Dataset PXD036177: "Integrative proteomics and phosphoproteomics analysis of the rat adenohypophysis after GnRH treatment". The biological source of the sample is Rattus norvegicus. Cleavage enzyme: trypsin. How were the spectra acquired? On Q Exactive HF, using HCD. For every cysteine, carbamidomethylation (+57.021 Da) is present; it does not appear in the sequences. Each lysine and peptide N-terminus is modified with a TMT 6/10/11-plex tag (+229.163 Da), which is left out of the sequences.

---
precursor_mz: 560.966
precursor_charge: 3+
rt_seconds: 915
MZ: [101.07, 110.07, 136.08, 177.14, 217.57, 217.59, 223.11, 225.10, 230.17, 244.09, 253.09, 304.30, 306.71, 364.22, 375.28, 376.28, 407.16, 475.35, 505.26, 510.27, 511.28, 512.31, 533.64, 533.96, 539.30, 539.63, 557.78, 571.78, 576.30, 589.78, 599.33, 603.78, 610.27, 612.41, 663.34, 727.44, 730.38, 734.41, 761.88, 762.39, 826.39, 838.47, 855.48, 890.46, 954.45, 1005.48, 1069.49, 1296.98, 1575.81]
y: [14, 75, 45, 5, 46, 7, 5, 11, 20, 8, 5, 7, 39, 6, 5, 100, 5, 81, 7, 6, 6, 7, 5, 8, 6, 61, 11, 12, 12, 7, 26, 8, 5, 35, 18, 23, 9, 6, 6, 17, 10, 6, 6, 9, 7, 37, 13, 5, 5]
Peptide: M(+15.99)QASYQDHVK
Confidence in the match: 99%
Modifications: oxidation on M1 | Monoisotopic mass: 1679.8707 Da | Matched intensity: 77% | Bond coverage: 8 of 9 | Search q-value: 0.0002 | Source protein: Ribosome-binding protein 1 (Rrbp1, F1M853) | Protein's organism: Rattus norvegicus | Residues whose order the peaks leave open: M1-Q2
Peak annotations: immonium Q at 101.07, immonium H at 110.07, immonium Y at 136.08, int DH-CO at 225.10, whole tag at 230.17, int QD at 244.09, int DH at 253.09, y3++ at 306.71, y4++ at 364.22, y1 at 376.28, int YQD at 407.16, y2 at 475.35, b2 at 505.26, b3-CH4SO at 512.31, p-CH4SO+++ at 539.63, b3 at 576.30, b4-CH4SO at 599.33, b8++ at 603.78, y3 at 612.41, b4 at 663.34, y4 at 727.44, y5-NH3 at 838.47, y5 at 855.48, b6-CH4SO at 890.46, b6 at 954.45, b7-CH4SO at 1005.48, b7 at 1069.49